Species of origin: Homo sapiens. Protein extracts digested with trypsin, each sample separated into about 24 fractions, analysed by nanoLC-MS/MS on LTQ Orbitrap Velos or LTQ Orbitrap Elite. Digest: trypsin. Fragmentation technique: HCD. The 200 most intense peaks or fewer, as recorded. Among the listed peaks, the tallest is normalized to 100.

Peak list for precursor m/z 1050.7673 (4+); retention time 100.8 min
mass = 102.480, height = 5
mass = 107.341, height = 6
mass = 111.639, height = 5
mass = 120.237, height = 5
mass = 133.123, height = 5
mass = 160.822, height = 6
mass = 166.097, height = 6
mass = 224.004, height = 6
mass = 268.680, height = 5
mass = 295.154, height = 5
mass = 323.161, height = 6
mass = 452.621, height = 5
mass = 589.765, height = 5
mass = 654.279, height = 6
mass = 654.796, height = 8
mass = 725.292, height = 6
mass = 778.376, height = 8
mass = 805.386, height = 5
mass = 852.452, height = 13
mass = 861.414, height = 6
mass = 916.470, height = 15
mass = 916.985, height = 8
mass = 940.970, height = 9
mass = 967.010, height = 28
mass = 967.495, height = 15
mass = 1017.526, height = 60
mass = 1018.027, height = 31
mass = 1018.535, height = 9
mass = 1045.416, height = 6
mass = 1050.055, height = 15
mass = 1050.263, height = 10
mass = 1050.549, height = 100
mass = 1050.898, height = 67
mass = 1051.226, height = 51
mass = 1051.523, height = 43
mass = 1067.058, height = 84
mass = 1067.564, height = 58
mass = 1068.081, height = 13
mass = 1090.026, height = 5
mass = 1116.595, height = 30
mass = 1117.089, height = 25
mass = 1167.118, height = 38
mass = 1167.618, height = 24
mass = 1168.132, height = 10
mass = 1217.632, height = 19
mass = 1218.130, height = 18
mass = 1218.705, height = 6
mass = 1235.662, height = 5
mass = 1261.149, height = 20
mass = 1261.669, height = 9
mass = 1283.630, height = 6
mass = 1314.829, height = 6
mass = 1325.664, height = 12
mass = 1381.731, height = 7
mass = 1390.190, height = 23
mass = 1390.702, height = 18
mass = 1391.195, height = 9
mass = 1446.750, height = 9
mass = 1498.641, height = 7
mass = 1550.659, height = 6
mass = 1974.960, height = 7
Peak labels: 1067.058 (y20++), 1017.526 (y19++), 1067.564 (y20++ iso1), 1167.118 (y22++), 1018.027 (y19++ iso1), 1116.595 (y21++), 967.010 (y18++), 1117.089 (y21++ iso1), 1167.618 (y22++ iso1), 1390.190 (y26++), 1261.149 (y24++), 1217.632 (y23++), 1218.130 (y23++ iso1), 1390.702 (y26++ iso1), 916.470 (y17++), 852.452 (y16++), 1325.664 (y25++), 1391.195 (y26++ iso2), 1018.535 (y19++ iso2), 1446.750 (y27++), 778.376 (b6), 654.796 (b10++)
Likeliest peptide: EELDKYWSQ(deam)QIEESTTVVTTQSAEVGAAETTLTELRR
Est. probability: 35%
Competing matches: EELDKYWSQQ(deam)IEESTTVVTTQSAEVGAAETTLTELRR, 35%; EELDKYWSQQIEESTTVVTTQSAEVGAAETTLTELRR picked at isotope +1, 20%
Protein match: Keratin, type I cytoskeletal 18 (KRT18, P05783); Residues: 265-301; Protein's organism: Homo sapiens